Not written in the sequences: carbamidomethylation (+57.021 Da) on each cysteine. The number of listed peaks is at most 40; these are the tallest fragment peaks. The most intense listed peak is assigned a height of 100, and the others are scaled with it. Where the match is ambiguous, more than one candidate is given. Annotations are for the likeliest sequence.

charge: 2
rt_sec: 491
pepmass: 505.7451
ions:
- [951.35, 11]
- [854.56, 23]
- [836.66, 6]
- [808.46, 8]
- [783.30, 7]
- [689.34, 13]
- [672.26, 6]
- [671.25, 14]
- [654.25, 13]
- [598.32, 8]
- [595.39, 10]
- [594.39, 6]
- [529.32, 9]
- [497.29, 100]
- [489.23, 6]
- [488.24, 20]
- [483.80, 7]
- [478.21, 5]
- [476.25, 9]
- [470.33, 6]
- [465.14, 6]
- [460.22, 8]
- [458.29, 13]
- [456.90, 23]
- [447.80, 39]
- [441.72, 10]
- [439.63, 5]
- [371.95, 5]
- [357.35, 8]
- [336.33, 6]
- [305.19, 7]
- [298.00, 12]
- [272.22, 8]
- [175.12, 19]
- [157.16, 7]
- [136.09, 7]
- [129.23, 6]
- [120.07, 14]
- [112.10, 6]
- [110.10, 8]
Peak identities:
imm F: 120.07
a1: 129.23
y1-H2O: 157.16
y1: 175.12
y2-NH3: 305.19
b3: 357.35
b4: 458.29
y3-NH3: 465.14
b5: 529.32
y5: 654.25
b6-H2O: 671.25
b6: 689.34
y6: 783.30
a7: 808.46
y7: 854.56
First choice: RAETACFR
Probability: 0.99
Modifications: only the fixed ones
Formula: C41H67N15O13S
Matched intensity: 33%
Precursor neutral mass: 1009.476 Da
Order not fixed by the main ion series: none

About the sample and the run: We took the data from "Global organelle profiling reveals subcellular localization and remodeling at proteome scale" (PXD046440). The study covers Homo sapiens and Human coronavirus OC43. Enzymatic digestion was performed using trypsin. Fragmentation: HCD; instrument: Orbitrap Fusion Lumos. Fragment m/z values are accurate only to about 0.5.